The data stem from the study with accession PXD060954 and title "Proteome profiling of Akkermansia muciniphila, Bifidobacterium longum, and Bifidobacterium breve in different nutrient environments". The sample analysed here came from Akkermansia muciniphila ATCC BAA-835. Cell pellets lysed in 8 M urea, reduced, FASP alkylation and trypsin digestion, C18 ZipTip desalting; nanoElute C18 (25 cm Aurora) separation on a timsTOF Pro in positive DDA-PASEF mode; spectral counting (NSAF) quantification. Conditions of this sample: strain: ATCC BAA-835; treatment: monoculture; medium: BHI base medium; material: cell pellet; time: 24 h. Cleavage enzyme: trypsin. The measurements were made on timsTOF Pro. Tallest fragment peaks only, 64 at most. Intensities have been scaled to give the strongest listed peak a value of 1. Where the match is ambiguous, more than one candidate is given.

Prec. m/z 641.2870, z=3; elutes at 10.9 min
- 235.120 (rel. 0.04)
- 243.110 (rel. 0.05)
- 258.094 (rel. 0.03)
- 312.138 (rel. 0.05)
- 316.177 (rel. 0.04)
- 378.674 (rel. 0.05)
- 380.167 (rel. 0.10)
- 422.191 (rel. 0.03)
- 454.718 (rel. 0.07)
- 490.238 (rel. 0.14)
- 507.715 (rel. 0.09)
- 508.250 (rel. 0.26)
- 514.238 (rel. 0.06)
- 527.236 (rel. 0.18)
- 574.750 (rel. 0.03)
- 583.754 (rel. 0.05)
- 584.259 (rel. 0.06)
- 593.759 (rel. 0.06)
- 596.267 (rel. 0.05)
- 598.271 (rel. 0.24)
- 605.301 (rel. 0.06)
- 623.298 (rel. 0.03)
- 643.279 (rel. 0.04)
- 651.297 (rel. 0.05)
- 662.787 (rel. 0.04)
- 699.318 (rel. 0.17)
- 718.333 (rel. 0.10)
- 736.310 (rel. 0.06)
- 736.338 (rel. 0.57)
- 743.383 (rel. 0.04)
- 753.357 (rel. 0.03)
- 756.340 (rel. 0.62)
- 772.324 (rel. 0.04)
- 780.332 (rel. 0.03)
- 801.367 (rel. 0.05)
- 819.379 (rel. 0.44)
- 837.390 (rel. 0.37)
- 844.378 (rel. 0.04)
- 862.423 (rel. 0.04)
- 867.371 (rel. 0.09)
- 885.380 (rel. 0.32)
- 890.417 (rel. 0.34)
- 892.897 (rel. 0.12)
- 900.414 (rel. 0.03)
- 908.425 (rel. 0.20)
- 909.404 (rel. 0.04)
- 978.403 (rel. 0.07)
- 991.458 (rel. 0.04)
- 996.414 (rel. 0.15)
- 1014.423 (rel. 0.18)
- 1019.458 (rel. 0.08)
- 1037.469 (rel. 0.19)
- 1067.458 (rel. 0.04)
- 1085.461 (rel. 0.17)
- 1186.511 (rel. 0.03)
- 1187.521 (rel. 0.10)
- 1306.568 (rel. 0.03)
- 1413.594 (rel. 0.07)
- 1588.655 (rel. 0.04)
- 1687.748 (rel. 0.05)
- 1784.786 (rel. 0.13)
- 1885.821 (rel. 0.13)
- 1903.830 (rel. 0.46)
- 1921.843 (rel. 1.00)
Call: HPVSSPMTAEEGTAFHHS, confident, 99%
Elemental formula: C82H120N24O28S
Precursor error: -1.7 ppm
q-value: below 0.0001
Organism: Akkermansia muciniphila
Precursor neutral mass: 1920.839 Da
Assignments: y2 at 243.110 | y3 at 380.167 | y4 at 527.236 | y5 at 598.271 | y6 at 699.318 | y7 at 756.340 | y7 2+ at 378.674 | y8 at 885.380 | y9 at 1014.423 | y9 2+ at 507.715 | y10 at 1085.461 | y11 at 1186.511 | y11 2+ at 593.759 | y15 at 1588.655 | y16 at 1687.748 | y16 2+ at 844.378 | y17 at 1784.786 | y17 2+ at 892.897 | b2 at 235.120 | b5 at 508.250 | b6 at 605.301 | b7 at 736.338 | b8 at 837.390 | b9 at 908.425 | b9 2+ at 454.718 | b10 at 1037.469 | b11 2+ at 583.754 | b13 2+ at 662.787 | y8-H2O at 867.371 | y9-H2O at 996.414 | y10-H2O at 1067.458 | b3-H2O at 316.177 | b5-H2O at 490.238 | b7-H2O at 718.333 | b8-H2O at 819.379 | b9-H2O at 890.417 | b10-H2O at 1019.458 | b11-H2O 2+ at 574.750 | b13-H2O at 1306.568 | precursor at 1921.843 | int FHH at 422.191 | b11 2+ M+1 at 584.259